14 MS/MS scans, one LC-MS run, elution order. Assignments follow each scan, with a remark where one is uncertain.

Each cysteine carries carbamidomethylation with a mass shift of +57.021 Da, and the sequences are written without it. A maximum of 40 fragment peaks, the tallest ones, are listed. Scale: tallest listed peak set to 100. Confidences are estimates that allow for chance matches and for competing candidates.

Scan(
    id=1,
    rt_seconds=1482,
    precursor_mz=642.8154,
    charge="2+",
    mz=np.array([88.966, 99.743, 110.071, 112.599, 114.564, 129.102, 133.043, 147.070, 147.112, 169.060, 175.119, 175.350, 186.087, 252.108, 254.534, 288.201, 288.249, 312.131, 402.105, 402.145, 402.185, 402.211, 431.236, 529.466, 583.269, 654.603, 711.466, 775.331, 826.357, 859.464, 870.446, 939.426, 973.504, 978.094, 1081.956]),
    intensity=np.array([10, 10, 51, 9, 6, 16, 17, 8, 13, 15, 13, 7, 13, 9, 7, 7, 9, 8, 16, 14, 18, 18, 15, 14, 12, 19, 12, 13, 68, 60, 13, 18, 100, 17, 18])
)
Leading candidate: SSHNSLEQNLR 90%
Modifications: none | Explained intensity: 36%
Annotated peaks: imm H 110.071, y1 175.119, y2 288.201, b3 312.131, y7 859.464, y8 973.504

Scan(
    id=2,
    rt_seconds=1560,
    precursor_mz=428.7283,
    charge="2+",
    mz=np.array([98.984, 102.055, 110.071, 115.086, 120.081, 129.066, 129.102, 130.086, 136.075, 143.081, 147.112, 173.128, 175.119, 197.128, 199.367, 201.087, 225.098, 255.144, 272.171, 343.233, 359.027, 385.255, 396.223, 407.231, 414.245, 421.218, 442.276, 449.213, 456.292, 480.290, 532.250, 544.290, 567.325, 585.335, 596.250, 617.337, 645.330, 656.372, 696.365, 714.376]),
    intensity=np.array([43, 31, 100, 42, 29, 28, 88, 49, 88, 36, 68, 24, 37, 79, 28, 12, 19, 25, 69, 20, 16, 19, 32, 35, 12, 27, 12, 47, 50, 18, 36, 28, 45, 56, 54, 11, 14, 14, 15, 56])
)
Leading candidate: AAEEALPR 99%
Modifications: none | Explained intensity: 32%
Annotated peaks: imm E 102.055, a2 115.086, b2 143.081, y1 175.119, y2-NH3 255.144, y2 272.171, y3 385.255, y4 456.292, y5-H2O 567.325, y5 585.335, y6-H2O 696.365, y6 714.376

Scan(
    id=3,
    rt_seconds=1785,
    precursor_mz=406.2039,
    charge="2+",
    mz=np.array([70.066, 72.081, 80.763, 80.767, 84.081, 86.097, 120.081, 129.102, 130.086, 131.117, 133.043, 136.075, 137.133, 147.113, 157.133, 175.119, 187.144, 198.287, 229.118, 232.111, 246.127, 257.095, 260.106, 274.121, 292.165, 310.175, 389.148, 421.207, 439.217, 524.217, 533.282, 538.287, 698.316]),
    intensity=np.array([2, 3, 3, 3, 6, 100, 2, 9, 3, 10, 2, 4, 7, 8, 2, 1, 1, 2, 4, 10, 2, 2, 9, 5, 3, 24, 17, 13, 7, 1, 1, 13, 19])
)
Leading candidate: MAADYIK 70%; or MAADIYK 10%
The peaks leave doubt about the order of one residue pair.
Annotated peaks for the first candidate: imm K-NH3 84.081, imm L/I 86.097, y1-H2O 129.102, y1-NH3 130.086, imm Y 136.075, y1 147.113, a3 246.127, b3 274.121, b4 389.148, y4 538.287

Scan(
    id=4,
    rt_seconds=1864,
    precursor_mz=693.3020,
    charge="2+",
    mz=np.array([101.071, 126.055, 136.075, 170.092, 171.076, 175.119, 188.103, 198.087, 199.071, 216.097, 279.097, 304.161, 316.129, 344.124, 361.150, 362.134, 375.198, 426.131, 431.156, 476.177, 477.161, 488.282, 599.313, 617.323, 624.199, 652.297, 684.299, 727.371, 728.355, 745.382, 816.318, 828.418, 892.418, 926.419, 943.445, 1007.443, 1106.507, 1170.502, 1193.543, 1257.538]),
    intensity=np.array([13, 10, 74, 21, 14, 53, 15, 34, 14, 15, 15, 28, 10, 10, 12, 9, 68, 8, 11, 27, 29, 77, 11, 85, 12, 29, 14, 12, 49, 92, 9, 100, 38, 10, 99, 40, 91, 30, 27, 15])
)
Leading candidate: QSYDM[Oxidation]QELAER 99%
Modifications: oxidation on M5 | Explained intensity: 91%
Annotated peaks: a1 101.071, imm Y 136.075, y1 175.119, a2 188.103, b2-H2O 198.087, b2-NH3 199.071, b2 216.097, int. YD 279.097, y2 304.161, b3-H2O 361.150, b3-NH3 362.134, y3 375.198, int. YDM[Oxidation] 426.131, b4-H2O 476.177, b4-NH3 477.161, y4 488.282, y5-H2O 599.313, y5 617.323, b5-NH3 624.199, parent-H2O 2+ 684.299, y6-H2O 727.371, y6-NH3 728.355, y6 745.382, y7-CH4SO 828.418, y7 892.418, y8-CH4SO 943.445, y8 1007.443, y9-CH4SO 1106.507, y9 1170.502, y10-CH4SO 1193.543, y10 1257.538

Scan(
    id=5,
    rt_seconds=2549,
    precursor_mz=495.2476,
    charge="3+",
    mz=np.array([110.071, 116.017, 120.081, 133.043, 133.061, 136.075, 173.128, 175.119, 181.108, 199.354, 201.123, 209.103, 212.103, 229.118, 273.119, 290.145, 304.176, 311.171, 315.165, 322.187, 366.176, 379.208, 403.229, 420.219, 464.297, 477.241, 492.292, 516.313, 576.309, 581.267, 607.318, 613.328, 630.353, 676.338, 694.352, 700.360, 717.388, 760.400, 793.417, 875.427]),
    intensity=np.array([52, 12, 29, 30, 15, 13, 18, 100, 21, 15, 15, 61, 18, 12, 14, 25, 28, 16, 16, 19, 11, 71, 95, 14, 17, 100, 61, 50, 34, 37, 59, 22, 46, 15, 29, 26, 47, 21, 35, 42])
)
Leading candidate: HAIGIDCSNIIDR 99%
Modifications: only the fixed ones | Explained intensity: 65%
Annotated peaks: imm H 110.071, imm C(cam) 133.043, y1 175.119, a2 181.108, int. ID-CO 201.123, b2 209.103, int. ID 229.118, y2-NH3 273.119, y2 290.145, b3-H2O 304.176, int. SNI 315.165, b3 322.187, b4 379.208, y3 403.229, a5 464.297, b5 492.292, y4 516.313, b6 607.318, y5-NH3 613.328, y5 630.353, y6-NH3 700.360, y6 717.388
Likely also present: SQIHDIVLVGGSTR, 3+, precursor 494.61. Ions: y4 420.219, y5 477.241, y6 576.309, b5 581.267, b6 694.352, b7 793.417

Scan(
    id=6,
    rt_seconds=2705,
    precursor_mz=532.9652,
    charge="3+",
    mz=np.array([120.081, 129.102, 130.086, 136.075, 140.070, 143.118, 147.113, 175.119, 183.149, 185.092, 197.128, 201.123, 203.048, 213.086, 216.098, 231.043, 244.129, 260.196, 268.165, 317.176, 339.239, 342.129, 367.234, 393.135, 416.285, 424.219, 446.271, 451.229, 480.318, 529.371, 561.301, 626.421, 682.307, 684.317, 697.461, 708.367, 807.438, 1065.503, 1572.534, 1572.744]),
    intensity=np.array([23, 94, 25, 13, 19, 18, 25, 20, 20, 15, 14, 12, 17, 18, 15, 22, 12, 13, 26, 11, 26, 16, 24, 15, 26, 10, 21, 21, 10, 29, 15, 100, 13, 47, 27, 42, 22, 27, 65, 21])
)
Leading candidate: ETEVKDPTAPLGVLK 90%
Modifications: none | Explained intensity: 47%
Annotated peaks: y1-H2O 129.102, y1-NH3 130.086, y1 147.113, b2-H2O 213.086, y2 260.196, int. PLG 268.165, b3-H2O 342.129, int. PLGV 367.234, y4 416.285, int. PLGVL 480.318, y5 529.371, y6 626.421, b6-H2O 684.317, y7 697.461

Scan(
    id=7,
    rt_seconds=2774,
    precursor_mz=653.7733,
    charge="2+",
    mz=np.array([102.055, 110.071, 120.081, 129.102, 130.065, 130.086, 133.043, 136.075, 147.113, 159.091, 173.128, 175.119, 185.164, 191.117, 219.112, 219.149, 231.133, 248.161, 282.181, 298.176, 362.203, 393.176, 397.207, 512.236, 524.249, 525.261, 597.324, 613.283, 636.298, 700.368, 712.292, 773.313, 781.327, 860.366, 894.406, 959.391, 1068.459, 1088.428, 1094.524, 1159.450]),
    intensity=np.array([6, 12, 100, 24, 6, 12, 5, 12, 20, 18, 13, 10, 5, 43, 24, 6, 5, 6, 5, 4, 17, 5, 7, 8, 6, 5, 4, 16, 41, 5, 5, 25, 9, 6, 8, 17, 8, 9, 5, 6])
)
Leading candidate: FAEWCTDYSK 99%
Modifications: only the fixed ones | Explained intensity: 63%
Annotated peaks: imm E 102.055, imm F 120.081, y1-H2O 129.102, y1-NH3 130.086, imm C(cam) 133.043, imm Y 136.075, y1 147.113, imm W 159.091, a2 191.117, b2 219.112, y3 397.207, y4 512.236, y5 613.283, y6 773.313, y7 959.391, y8 1088.428

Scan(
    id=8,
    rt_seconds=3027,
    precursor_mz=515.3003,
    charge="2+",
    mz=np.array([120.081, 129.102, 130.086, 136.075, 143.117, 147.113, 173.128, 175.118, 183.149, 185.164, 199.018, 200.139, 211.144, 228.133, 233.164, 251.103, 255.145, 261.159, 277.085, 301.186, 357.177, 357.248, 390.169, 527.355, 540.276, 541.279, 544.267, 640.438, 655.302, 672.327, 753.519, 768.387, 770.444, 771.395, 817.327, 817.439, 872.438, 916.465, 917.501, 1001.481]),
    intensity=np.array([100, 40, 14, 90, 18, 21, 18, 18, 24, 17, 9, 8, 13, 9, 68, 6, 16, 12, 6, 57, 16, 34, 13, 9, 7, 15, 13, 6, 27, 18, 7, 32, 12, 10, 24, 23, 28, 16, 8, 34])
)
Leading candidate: M[Oxidation]EILAVPLK 90%
Modifications: oxidation on M1 | Explained intensity: 16%
Annotated peaks: y1-H2O 129.102, y1-NH3 130.086, y1 147.113, b2 277.085, y3 357.248, b3 390.169, y5 527.355, y6 640.438, y7 753.519
Likely also present: GLYPLETVQTMHR, 3+, precursor 515.60. Ions: y1 175.118, y4 544.267, y5 672.327, y6 771.395, y7 872.438, y8 1001.481

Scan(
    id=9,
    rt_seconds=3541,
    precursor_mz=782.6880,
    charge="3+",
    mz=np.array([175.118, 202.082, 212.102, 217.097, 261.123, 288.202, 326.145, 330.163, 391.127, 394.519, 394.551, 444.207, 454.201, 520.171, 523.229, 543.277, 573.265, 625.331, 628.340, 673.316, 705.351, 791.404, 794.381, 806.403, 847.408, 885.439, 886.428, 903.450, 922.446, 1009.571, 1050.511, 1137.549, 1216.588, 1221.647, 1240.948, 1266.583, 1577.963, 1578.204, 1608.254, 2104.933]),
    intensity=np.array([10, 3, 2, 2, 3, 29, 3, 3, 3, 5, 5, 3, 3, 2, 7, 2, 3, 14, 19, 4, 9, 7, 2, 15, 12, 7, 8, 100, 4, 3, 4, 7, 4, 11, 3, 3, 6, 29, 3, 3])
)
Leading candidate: FNSELVCTEESFPTNSTDLR 90%
Modifications: only the fixed ones | Explained intensity: 58%
Annotated peaks: y1 175.118, int. NS 202.082, y2 288.202, int. SEL 330.163, int. CTE 391.127, int. NSEL 444.207, int. CTEE 520.171, b5-H2O 573.265, b6-NH3 673.316, y6 705.351, y7 806.403, y8-H2O 885.439, y8-NH3 886.428, y8 903.450, y9 1050.511, y10 1137.549, y11 1266.583

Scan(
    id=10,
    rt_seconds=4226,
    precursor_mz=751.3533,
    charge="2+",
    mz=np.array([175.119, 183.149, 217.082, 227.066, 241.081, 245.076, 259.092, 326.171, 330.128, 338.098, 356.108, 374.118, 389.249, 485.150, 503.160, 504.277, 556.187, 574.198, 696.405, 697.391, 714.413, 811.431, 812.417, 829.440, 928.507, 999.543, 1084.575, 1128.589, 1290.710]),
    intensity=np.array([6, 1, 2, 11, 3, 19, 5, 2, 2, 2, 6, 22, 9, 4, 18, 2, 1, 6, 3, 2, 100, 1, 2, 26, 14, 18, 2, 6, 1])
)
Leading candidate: [Acetyl]-SDEEAVDPLDTLR 99%
Modifications: acetylation on the N-terminus | Explained intensity: 98%
Annotated peaks: y1 175.119, a2 217.082, b2-H2O 227.066, int. EE-H2O 241.081, b2 245.076, int. EE 259.092, int. DPL 326.171, int. EEA 330.128, b3-H2O 356.108, b3 374.118, y3 389.249, b4-H2O 485.150, b4 503.160, y4 504.277, b5-H2O 556.187, b5 574.198, y6-H2O 696.405, y6-NH3 697.391, y6 714.413, y7-H2O 811.431, y7-NH3 812.417, y7 829.440, y8 928.507, y9 999.543, y10 1128.589

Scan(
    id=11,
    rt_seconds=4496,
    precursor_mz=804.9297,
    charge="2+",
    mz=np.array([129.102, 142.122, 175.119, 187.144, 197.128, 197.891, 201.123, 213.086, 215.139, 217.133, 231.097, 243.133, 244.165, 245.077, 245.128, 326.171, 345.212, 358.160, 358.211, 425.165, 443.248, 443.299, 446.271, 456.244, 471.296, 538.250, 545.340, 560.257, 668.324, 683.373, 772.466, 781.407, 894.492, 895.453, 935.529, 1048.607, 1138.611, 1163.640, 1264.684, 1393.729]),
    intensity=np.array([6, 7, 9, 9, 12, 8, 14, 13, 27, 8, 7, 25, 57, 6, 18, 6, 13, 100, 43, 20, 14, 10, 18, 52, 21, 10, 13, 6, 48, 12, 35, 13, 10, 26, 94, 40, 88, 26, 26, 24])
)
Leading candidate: IEDIPFLLPDPDPK 99%
Modifications: none | Explained intensity: 58%
Annotated peaks: y1-H2O 129.102, int. PD 213.086, a2 215.139, int. PF-CO 217.133, b2 243.133, y2 244.165, int. ED 245.077, int. PF 245.128, int. DIP 326.171, b3 358.160, int. IPF 358.211, int. PDPD 425.165, y4 456.244, int. IPFL 471.296, y6 668.324, int. PFLLPD 683.373, y7 781.407, y8 894.492, y10 1138.611
Likely also present: ITETDIYNLVATVR, 2+, precursor 804.43. Ions: y1 175.119, y4 446.271, y5 545.340, b5 560.257, y7 772.466, y8 935.529, y9 1048.607, y10 1163.640, y11 1264.684, y12 1393.729

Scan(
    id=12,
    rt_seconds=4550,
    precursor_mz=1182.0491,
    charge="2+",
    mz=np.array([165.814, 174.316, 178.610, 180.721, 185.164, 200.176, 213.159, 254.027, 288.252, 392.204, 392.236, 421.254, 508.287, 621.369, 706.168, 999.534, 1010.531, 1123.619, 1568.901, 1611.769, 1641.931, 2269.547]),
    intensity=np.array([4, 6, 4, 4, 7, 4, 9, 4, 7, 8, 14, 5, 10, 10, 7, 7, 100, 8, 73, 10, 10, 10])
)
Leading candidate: VLIM[Oxidation]DTCEDM[Oxidation]IPEYLSFVR 90%
Modifications: oxidation on M4 and oxidation on M10 | Explained intensity: 46%
Annotated peaks: a2 185.164, b2 213.159, y3 421.254, y4 508.287, y5 621.369, y8 1010.531, y9 1123.619

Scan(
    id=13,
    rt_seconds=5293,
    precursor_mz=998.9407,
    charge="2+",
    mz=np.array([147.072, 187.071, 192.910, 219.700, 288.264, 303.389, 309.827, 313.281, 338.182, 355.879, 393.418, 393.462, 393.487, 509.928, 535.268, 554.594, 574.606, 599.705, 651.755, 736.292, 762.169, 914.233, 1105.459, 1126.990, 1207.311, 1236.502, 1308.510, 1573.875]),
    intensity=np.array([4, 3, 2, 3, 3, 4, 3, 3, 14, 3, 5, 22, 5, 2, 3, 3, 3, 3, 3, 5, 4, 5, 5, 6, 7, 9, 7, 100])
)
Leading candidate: QIGESFVMEYYDTMQR 60%
Annotated peaks: y4 535.268, y8 1105.459, y9 1236.502

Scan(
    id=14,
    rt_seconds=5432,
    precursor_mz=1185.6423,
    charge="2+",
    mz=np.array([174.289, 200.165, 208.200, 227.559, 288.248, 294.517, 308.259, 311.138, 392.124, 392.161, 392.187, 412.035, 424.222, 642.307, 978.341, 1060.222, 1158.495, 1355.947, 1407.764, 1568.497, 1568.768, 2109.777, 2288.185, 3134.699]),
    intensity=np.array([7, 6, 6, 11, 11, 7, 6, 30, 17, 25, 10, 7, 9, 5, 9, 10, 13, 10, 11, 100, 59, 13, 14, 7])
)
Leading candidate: YFILPESLPLDTLLIDEGPPK 60%
Annotated peaks: b2 311.138, b3 424.222, y6 642.307, y13 1407.764

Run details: The sample was obtained from Schistosoma mansoni. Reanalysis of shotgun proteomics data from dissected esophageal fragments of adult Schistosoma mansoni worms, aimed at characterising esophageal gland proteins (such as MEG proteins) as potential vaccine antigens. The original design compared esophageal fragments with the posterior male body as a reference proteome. Experimental condition: material: esophageal fragment of adult worm; time: adult, 45 days after mouse infection. Proteolytic enzyme: trypsin. Spectra from Q Exactive HF.